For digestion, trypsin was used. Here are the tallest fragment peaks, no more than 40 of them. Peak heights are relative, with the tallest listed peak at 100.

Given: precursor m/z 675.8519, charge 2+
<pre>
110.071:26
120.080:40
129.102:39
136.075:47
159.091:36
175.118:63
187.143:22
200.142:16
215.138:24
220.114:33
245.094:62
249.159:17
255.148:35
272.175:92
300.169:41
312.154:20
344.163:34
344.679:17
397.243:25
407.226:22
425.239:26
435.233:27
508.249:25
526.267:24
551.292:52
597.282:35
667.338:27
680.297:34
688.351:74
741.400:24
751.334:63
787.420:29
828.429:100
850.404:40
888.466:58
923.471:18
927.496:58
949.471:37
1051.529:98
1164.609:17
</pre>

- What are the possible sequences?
  WLYTVHGVGYR
Probability: 0.99
Could also be: none found

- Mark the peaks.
  - immonium H, 110.07
- immonium Y, 136.08
- immonium W, 159.09
- y(1), 175.12
- a(2), 272.18
- b(2), 300.17
- y(6)^2+, 344.68
- a(3), 435.23
- y(9)^2+, 526.27
- y(5), 551.29
- prec-NH3^2+, 667.34
- y(6), 688.35
- y(7), 787.42
- y(8), 888.47
- y(9), 1051.53
- y(10), 1164.61

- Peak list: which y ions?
  y1, y5, y6, y7, y8, y9 and y10.

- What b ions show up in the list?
  b2.